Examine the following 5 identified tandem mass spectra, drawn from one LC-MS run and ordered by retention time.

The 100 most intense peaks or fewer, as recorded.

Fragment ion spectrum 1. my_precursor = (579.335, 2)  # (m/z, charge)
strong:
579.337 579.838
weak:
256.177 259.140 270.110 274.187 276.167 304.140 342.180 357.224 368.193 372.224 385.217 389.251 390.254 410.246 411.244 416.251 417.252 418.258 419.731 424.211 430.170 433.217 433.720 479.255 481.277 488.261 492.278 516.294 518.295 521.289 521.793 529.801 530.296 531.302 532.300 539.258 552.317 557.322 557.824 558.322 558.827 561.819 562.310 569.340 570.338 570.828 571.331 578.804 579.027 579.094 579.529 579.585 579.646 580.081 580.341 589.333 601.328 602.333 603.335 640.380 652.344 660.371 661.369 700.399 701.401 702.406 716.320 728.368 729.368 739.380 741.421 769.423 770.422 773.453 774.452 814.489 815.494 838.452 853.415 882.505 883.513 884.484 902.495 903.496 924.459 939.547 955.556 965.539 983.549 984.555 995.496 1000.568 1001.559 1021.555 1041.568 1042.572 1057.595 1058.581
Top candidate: VRELAAEITR, probability 0.99
Modifications: none | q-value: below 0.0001
Peak annotations:
* 256.177 = b2
* 259.140 = y2-NH3
* 276.167 = y2
* 357.224 = a3
* 368.193 = b3-NH3
* 372.224 = y3-NH3
* 385.217 = b3
* 389.251 = y3
* 390.254 = y3 iso1
* 481.277 = b4-NH3
* 492.278 = b9(2+)
* 518.295 = y4
* 521.289 = y9-NH3(2+)
* 521.793 = y9-NH3(2+) iso1
* 529.801 = y9(2+)
* 552.317 = b5-NH3
* 569.340 = b5
* 570.338 = precursor-H2O(2+)
* 570.828 = precursor-NH3(2+)
* 571.331 = precursor-NH3(2+) iso1
* 579.337 = precursor(2+)
* 589.333 = y5
* 640.380 = b6
* 660.371 = y6
* 661.369 = y6 iso1
* 741.421 = a7
* 769.423 = b7
* 770.422 = b7 iso1
* 773.453 = y7
* 774.452 = y7 iso1
* 882.505 = b8
* 883.513 = b8 iso1
* 884.484 = y8-H2O
* 902.495 = y8
* 903.496 = y8 iso1
* 955.556 = a9
* 965.539 = b9-H2O
* 983.549 = b9
* 984.555 = b9 iso1
* 1041.568 = y9-NH3
* 1042.572 = y9-NH3 iso1
Probable co-eluting peptide: VGGQLVANPTAK, charge 2, m/z 577.83; its peaks: b4 342.180, y4 416.251, y5 530.296, y6 601.328, y7 700.399

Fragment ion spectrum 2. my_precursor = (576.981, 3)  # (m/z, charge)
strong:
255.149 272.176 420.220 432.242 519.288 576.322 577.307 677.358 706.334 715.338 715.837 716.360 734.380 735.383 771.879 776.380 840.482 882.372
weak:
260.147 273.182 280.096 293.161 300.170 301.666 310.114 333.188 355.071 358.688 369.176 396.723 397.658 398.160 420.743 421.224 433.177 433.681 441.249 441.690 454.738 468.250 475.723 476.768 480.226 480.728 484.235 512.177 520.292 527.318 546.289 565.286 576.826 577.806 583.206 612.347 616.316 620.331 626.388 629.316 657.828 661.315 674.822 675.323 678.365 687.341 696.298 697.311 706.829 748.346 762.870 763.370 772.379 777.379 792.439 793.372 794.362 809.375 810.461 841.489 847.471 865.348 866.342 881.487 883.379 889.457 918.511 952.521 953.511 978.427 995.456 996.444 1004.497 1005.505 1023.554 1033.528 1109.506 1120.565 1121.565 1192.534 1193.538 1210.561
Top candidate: TTKPVVVDITEDNVAK, probability 0.90
Modifications: none | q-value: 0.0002
Peak annotations:
* 420.743 = b8(2+)
* 519.288 = b10-NH3(2+)
* 527.318 = b5
* 546.289 = y5
* 626.388 = b6
* 675.323 = y6
* 776.380 = y7
* 777.379 = y7 iso1
* 840.482 = b8
* 841.489 = b8 iso1
* 889.457 = y8
* 1004.497 = y9
* 1005.505 = y9 iso1

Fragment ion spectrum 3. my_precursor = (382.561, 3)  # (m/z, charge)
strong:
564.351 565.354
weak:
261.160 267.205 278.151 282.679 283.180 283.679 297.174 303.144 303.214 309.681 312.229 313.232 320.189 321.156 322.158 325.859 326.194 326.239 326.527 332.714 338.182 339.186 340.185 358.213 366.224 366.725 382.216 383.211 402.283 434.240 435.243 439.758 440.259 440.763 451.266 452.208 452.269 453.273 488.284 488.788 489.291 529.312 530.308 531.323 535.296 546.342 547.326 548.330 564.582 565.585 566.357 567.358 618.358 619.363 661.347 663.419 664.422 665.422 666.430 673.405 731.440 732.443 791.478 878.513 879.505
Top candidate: AVPFISEVKR, probability 0.90
Modifications: none | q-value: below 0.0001
Peak annotations:
* 303.214 = y2
* 309.681 = y5(2+)
* 325.859 = y8(3+)
* 326.194 = y8(3+) iso1
* 326.527 = y8(3+) iso2
* 366.224 = y6(2+)
* 366.725 = y6(2+) iso1
* 402.283 = y3
* 439.758 = y7(2+)
* 440.259 = y7(2+) iso1
* 440.763 = y7(2+) iso2
* 488.284 = y8(2+)
* 488.788 = y8(2+) iso1
* 489.291 = y8(2+) iso2
* 529.312 = y9-NH3(2+)
* 531.323 = y4
* 618.358 = y5
* 619.363 = y5 iso1
* 731.440 = y6
* 732.443 = y6 iso1
* 878.513 = y7

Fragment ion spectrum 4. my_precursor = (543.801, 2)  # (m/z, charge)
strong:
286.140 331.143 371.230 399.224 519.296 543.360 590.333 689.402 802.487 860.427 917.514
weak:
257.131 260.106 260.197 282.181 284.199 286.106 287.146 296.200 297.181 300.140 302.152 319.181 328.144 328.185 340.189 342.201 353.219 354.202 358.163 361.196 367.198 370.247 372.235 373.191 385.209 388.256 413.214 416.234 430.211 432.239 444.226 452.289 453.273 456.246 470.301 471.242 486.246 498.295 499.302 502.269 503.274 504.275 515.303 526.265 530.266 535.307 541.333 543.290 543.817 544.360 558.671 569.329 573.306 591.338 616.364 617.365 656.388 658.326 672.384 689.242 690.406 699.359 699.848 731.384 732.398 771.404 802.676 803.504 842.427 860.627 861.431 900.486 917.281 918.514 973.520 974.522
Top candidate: LLEDLAAWR, probability 0.90
Modifications: none | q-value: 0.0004
Peak annotations:
* 361.196 = y2
* 432.239 = y3
* 471.242 = b4
* 486.246 = y4-NH3
* 503.274 = y4
* 504.275 = y4 iso1
* 616.364 = y5
* 617.365 = y5 iso1
* 731.384 = y6
* 842.427 = y7-H2O
* 860.427 = y7
* 861.431 = y7 iso1
* 973.520 = y8
* 974.522 = y8 iso1

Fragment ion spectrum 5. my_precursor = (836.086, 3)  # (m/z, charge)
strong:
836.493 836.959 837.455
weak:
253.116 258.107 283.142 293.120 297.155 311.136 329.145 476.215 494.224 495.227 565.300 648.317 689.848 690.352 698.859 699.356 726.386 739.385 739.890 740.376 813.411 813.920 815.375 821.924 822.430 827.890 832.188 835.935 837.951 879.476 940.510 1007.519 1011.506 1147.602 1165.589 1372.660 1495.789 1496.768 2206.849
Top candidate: NVTLGRPTTPEETVFLQEPGSSF, probability 0.90
Modifications: none | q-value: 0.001
Peak annotations:
* 253.116 = y2
* 258.107 = int(QE)
* 297.155 = b3-H2O
* 329.145 = int(PGSS)
* 476.215 = y5-H2O
* 494.224 = y5
* 495.227 = y5 iso1
* 689.848 = b13-H2O(2+)
* 690.352 = b13-NH3(2+)
* 698.859 = b13(2+)
* 739.385 = b14-H2O(2+)
* 739.890 = b14-H2O(2+) iso1
* 813.411 = b15-NH3(2+)
* 821.924 = b15(2+)
* 822.430 = b15(2+) iso1
* 940.510 = b9
* 1011.506 = y18(2+)
* 1495.789 = b14

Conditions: The origin of the sample is Myxococcus xanthus DK 1622. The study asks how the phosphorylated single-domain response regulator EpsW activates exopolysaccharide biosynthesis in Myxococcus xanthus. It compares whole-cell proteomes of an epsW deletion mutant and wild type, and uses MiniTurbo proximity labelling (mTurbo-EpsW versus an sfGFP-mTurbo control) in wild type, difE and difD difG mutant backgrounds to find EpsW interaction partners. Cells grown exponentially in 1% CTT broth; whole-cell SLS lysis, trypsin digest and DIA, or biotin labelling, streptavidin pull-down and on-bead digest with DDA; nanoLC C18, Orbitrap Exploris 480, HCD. Experimental condition: strain: DK1622 background; material: cells. Proteins were cut into peptides with trypsin. Spectra from Orbitrap Exploris 480, fragmentation method HCD.